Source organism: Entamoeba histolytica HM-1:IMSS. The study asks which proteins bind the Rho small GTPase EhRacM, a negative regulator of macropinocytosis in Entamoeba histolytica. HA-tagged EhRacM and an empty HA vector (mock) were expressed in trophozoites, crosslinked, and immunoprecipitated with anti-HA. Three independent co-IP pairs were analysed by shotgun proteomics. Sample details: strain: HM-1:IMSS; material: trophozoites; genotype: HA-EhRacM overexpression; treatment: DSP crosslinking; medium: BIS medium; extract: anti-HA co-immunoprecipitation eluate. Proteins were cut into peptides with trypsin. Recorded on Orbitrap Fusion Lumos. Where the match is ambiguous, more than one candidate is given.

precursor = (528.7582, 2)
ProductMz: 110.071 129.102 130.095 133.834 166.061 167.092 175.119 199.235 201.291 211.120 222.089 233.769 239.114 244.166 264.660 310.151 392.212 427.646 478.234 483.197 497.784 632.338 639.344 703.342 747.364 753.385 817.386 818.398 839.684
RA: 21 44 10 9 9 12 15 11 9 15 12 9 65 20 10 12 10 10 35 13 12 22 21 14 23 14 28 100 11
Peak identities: imm H (110.071), y(1) (175.119), a(2) (211.120), b(2) (239.114), b(3) (310.151), y(8)^2 (478.234), y(5) (632.338), y(6) (747.364), y(7) (818.398)
Possible peptides:
1. THADISQER (0.99)
Modifications: none | Precursor mass error: +2.1 ppm | Matched intensity: 52% | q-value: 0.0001 | Protein: Protein transport protein SEC23 (EHI_175480, A0A8U0WPJ2) | Position in protein: 277-285 | Measured neutral mass: 1055.502 Da | Residues whose order the peaks leave open: I5-E8